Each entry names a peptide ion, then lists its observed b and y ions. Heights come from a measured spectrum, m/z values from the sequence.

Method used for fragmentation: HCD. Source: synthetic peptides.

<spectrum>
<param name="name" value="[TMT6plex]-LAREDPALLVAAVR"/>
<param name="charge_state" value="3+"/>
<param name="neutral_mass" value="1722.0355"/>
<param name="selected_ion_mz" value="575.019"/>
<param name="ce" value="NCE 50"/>
<mass>175.119 258.169 274.187 285.700 343.254 345.224 350.221 407.735 414.291 416.262 456.261 491.780 515.330 548.322 570.393 604.864 628.414 699.435 741.498 812.535 814.462 909.588 982.552 1024.615 1095.636 1153.658 1208.720</mass>
<ab>72 3 7 47 44 7 18 100 38 21 6 21 22 22 2 9 15 4 8 5 20 32 7 3 6 1 2</ab>
<annotation>"y1" "y5++" "y2" "b3++" "b1" "y3" "b4++" "b5++" "b2" "y4" "b6++" "b7++" "y5" "b8++" "b3" "b9++" "y6" "b4" "y7" "y8" "b5" "y9" "b7" "y10" "b8" "y11" "b9"</annotation>
</spectrum>

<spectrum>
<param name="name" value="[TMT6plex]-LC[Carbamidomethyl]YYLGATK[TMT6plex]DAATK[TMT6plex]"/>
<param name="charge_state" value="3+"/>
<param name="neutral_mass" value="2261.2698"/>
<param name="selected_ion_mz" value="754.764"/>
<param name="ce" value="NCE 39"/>
<mass>343.254 376.276 477.323 503.285 546.345 548.361 596.869 619.398 632.387 660.898 666.348 717.440 734.425 764.934 798.972 822.447 829.412 857.966 880.503 942.496 960.519 999.517 1070.554</mass>
<ab>100 91 47 58 10 33 18 96 15 44 52 31 34 19 26 88 55 16 27 31 42 27 10</ab>
<annotation>"b1" "y1" "y2" "b2" "y6++" "y3" "y7++" "y4" "y8++" "y9++" "b3" "y10++" "y5" "b9++" "y11++" "b10++" "b4" "b11++" "y12++" "b5" "y13++" "b6" "b7"</annotation>
</spectrum>

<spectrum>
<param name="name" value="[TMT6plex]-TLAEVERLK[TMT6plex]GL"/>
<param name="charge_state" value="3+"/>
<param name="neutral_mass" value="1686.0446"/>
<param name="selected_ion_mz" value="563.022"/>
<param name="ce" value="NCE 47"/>
<mass>132.102 189.123 331.218 408.287 444.302 472.808 514.801 515.339 522.342 546.381 586.864 622.382 644.382 659.465 678.924 743.450 872.493 1141.678 1172.720</mass>
<ab>9 7 84 15 71 2 6 81 8 48 2 7 100 24 2 22 11 1 3</ab>
<annotation>"y1" "y2" "b1" "y5++" "b2" "y6++" "b7++" "b3" "y7++" "y3" "y8++" "y9++" "b4" "y4" "y10++" "b5" "b6" "b8" "y8"</annotation>
</spectrum>

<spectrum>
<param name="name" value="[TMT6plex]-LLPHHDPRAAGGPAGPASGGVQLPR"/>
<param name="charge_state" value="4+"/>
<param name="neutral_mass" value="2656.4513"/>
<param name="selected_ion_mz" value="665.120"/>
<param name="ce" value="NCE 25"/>
<mass>175.119 272.172 335.206 345.729 385.256 407.233 414.258 456.338 471.772 491.277 513.314 516.958 519.788 520.298 540.637 559.644 591.995 603.833 612.383 615.674 644.685 656.677 660.855 663.692 669.404 682.699 690.450 715.722 726.426 758.408 796.103 809.942 810.452 813.458 838.963 858.469 884.495 915.982 923.008 942.536 966.524 981.548 995.034 1023.545 1038.569 1039.589 1109.606</mass>
<ab>1 11 1 1 6 4 4 4 16 50 15 4 19 10 14 48 12 2 5 59 34 6 32 12 19 14 8 6 59 9 6 2 43 50 100 14 14 4 9 18 2 11 2 2 6 2 4</ab>
<annotation>"y1" "y2" "y6++" "b4++" "y3" "y8++" "b5++" "b2" "b6++" "y10++" "y4" "b13+++" "y11++" "b7++" "b14+++" "b15+++" "b16+++" "y13++" "y5" "b17+++" "b18+++" "y21+++" "y15++" "b19+++" "y6" "b20+++" "b4" "b21+++" "y7" "b22+++" "b23+++" "y18++" "b14++" "y8" "b15++" "y19++" "y9" "y20++" "b17++" "b6" "b18++" "y10" "b19++" "b20++" "y11" "b7" "y12"</annotation>
</spectrum>

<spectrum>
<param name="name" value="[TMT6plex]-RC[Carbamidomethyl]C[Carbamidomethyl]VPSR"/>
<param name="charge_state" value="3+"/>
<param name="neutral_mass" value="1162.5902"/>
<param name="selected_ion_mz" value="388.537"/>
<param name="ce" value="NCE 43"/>
<mass>175.119 180.106 193.639 262.151 273.655 353.670 359.204 458.272 495.247 546.302 618.303</mass>
<ab>100 6 12 18 7 24 68 7 5 23 8</ab>
<annotation>"y1" "y3++" "b1++" "y2" "b2++" "b3++" "y3" "y4" "b6++" "b2" "y5"</annotation>
</spectrum>

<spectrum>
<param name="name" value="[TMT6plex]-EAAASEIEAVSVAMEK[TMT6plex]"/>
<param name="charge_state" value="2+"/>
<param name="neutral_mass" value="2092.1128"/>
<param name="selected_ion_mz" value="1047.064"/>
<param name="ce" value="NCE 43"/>
<mass>359.213 376.276 430.250 501.287 505.318 572.324 636.359 659.356 707.396 761.405 788.399 806.464 893.496 901.483 992.565 1030.525 1063.602 1101.562 1192.645 1200.631 1287.663</mass>
<ab>100 65 97 99 31 70 27 44 34 7 96 11 24 39 8 50 7 24 5 12 4</ab>
<annotation>"b1" "y1" "b2" "b3" "y2" "b4" "y3" "b5" "y4" "y12++" "b6" "y5" "y6" "b7" "y7" "b8" "y8" "b9" "y9" "b10" "b11"</annotation>
</spectrum>

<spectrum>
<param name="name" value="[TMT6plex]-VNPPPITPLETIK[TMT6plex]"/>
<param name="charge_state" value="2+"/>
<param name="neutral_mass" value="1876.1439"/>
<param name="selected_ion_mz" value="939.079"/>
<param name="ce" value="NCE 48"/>
<mass>329.239 376.276 443.282 489.360 540.334 590.407 637.387 669.416 719.450 832.534 847.524 929.587 1030.635 1143.719 1240.771 1337.824 1434.877</mass>
<ab>84 55 100 18 27 24 2 2 13 5 2 27 4 2 3 3 1</ab>
<annotation>"b1" "y1" "b2" "y2" "b3" "y3" "b4" "y10++" "y4" "y5" "b6" "y6" "y7" "y8" "y9" "y10" "y11"</annotation>
</spectrum>

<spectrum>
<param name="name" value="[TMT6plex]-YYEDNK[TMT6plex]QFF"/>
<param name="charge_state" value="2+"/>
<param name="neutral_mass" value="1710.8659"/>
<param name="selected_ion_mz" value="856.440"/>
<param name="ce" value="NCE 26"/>
<mass>393.234 556.297 636.337 685.339 700.367 773.901 800.366 912.514 914.409 1027.541 1156.584 1271.667 1319.647</mass>
<ab>25 8 21 16 72 100 87 83 5 23 19 5 43</ab>
<annotation>"b1" "b2" "b6++" "b3" "b7++" "b8++" "b4" "y5" "b5" "y6" "y7" "b6" "y8"</annotation>
</spectrum>

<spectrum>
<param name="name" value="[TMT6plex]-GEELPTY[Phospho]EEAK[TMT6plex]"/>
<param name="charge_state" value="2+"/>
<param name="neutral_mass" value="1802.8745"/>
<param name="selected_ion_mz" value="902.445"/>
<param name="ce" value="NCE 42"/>
<mass>287.192 376.276 416.234 447.313 545.277 573.768 576.355 658.361 705.398 755.414 856.461 948.428 1049.475 1099.491 1146.528 1259.612 1357.576</mass>
<ab>15 33 44 26 100 1 12 35 8 3 4 2 2 1 8 2 1</ab>
<annotation>"b1" "y1" "b2" "y2" "b3" "y7++" "y3" "b4" "y4" "b5" "b6" "y5" "y6" "b7" "y7" "y8" "b9"</annotation>
</spectrum>